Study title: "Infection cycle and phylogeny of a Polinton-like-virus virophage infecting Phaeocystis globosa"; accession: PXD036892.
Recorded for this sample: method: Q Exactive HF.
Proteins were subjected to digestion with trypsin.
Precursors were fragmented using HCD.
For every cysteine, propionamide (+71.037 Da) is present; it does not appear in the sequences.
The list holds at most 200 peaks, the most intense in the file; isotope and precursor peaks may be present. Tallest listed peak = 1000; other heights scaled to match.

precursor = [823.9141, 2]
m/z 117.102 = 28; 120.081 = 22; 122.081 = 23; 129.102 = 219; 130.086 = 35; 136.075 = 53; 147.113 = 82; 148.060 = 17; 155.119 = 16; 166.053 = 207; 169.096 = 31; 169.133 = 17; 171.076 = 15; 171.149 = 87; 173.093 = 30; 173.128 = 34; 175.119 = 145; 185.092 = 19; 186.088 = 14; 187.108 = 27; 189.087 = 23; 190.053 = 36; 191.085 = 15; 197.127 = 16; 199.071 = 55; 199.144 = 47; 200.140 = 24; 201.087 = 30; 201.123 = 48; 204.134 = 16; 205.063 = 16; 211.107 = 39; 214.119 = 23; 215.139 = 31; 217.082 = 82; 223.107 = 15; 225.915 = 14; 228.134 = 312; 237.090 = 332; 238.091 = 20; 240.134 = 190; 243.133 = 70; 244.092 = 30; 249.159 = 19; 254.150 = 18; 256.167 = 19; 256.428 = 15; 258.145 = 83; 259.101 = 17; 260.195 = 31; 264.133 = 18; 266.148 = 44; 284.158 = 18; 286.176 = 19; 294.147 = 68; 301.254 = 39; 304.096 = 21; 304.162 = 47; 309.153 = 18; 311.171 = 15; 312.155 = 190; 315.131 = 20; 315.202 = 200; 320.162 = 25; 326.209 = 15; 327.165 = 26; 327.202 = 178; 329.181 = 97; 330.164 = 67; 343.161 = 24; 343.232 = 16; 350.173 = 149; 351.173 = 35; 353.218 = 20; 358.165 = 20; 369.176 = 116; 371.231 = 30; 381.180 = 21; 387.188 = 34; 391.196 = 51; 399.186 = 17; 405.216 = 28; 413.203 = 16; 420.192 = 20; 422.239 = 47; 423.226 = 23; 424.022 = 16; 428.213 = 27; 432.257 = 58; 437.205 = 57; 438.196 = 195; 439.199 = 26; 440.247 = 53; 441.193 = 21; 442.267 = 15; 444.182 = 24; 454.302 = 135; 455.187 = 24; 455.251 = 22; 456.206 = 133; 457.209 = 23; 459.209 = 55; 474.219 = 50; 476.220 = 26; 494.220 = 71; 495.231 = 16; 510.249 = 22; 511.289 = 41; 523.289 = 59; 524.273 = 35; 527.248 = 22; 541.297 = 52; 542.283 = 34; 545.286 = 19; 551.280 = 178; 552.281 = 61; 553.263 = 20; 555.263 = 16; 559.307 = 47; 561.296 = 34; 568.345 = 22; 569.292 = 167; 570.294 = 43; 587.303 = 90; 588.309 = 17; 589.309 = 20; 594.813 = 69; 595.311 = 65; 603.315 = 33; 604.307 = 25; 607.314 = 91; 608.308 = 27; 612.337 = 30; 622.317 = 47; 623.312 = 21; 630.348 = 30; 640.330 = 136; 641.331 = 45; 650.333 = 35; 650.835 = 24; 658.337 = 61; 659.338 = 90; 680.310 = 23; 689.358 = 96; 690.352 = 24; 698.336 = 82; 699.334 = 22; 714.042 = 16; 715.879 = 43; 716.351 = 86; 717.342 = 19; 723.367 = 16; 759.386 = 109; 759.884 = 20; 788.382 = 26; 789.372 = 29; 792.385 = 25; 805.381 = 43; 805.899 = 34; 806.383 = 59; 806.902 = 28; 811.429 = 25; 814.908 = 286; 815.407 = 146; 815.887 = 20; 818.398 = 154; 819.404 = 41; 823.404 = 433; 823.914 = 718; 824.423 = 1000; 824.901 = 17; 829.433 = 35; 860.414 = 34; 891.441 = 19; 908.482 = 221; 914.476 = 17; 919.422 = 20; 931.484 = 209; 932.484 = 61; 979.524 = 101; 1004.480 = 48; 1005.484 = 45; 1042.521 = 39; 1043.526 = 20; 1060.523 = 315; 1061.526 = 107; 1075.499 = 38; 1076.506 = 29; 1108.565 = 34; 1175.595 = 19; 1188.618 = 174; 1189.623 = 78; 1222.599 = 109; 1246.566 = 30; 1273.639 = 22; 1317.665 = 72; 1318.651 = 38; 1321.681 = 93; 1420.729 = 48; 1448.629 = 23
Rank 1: ESIEKEIEQEKER (prob. 99%)
Mods: none
Calculated mass: 1645.8159 Da
Explained intensity: 42%
Bond coverage: 12 of 12
Measured neutral mass: 1645.814 Da
Order not shown by the fragments: none
Interpreted peaks: 175.12 [y1], 189.09 [a2], 199.07 [b2-H2O], 217.08 [b2], 304.16 [y2], 312.16 [b3-H2O], 330.16 [b3], 353.22 [internal-IEK-H2O], 369.18 [internal-EKE-H2O], 371.23 [internal-IEK], 387.19 [internal-EKE], 432.26 [y3], 441.19 [b4-H2O], 459.21 [b4], 559.31 [a5], 561.30 [y4], 569.29 [b5-H2O], 570.29 [b5-H2O iso1], 587.30 [b5], 588.31 [b5 iso1], 594.81 [y9^2+], 595.31 [y9^2+ iso1], 650.33 [y10-H2O^2+], 650.84 [y10-H2O^2+ iso1], 659.34 [y10^2+], 689.36 [y5], 698.34 [b6-H2O], 699.33 [b6-H2O iso1], 715.88 [y11^2+], 716.35 [b6], 759.39 [y12^2+], 759.88 [y12^2+ iso1], 811.43 [b7-H2O], 814.91 [prec-H2O^2+], 815.41 [prec-H2O^2+ iso1], 818.40 [y6], 819.40 [y6 iso1], 823.91 [prec^2+], 824.42 [prec^2+ iso1], 829.43 [b7], 931.48 [y7], 932.48 [y7 iso1], 1042.52 [y8-H2O], 1043.53 [y8-H2O iso1], 1060.52 [y8], 1061.53 [y8 iso1], 1188.62 [y9], 1189.62 [y9 iso1], 1317.67 [y10]